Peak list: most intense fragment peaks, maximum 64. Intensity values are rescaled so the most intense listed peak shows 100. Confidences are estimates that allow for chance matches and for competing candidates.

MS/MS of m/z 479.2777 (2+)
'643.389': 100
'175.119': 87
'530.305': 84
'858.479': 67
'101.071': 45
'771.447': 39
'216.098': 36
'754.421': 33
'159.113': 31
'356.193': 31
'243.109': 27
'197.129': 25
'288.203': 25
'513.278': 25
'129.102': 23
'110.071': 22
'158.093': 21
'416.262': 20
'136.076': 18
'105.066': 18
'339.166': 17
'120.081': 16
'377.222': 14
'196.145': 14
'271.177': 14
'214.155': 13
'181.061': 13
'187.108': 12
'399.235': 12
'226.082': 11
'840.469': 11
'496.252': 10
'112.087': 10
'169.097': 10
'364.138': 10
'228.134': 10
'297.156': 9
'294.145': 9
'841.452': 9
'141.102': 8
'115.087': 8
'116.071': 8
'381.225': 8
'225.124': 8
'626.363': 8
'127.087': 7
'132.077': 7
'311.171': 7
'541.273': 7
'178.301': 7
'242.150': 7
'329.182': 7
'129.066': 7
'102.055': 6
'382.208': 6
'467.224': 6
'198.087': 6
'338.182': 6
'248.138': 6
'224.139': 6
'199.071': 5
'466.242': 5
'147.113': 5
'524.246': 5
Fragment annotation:
| m/z | ion |
|---|---|
| 101.071 | imm Q |
| 112.087 | imm R-NH3 |
| 158.093 | y1-NH3 |
| 159.113 | a2 |
| 169.097 | b2-H2O |
| 175.119 | y1 |
| 187.108 | b2 |
| 198.087 | int(SQ-H2O) |
| 214.155 | int(QL-CO) |
| 216.098 | int(SQ) |
| 228.134 | int(LN) |
| 242.150 | int(QL) |
| 243.109 | int(NQ) |
| 271.177 | y2-NH3 |
| 288.203 | y2 |
| 297.156 | b3-H2O |
| 311.171 | int(SQL-H2O) |
| 329.182 | int(SQL) |
| 356.193 | int(QLN) |
| 399.235 | y3-NH3 |
| 416.262 | y3 |
| 513.278 | y4-NH3 |
| 530.305 | y4 |
| 626.363 | y5-NH3 |
| 643.389 | y5 |
| 754.421 | y6-NH3 |
| 771.447 | y6 |
| 840.469 | y7-H2O |
| 841.452 | y7-NH3 |
| 858.479 | y7 |
Possible identities:
#1 VSQLNQIR, 99%
Modified residues: none
Calculated mass: 956.5403 Da
Bonds covered: 7 of 7
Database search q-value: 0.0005
From protein: AAA+ ATPase domain-containing protein (O3P69_001483, A0AAW0UXR1)
Position in protein: 1232-1239
Taxon: Scylla paramamosain
Precursor neutral mass: 956.541 Da
Residues whose order the peaks leave open: none

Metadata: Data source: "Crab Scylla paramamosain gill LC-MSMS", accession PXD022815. Origin (species): Scylla paramamosain. Cleaved with trypsin. The fragmentation method was HCD, and the measurements were made on Orbitrap Fusion Lumos.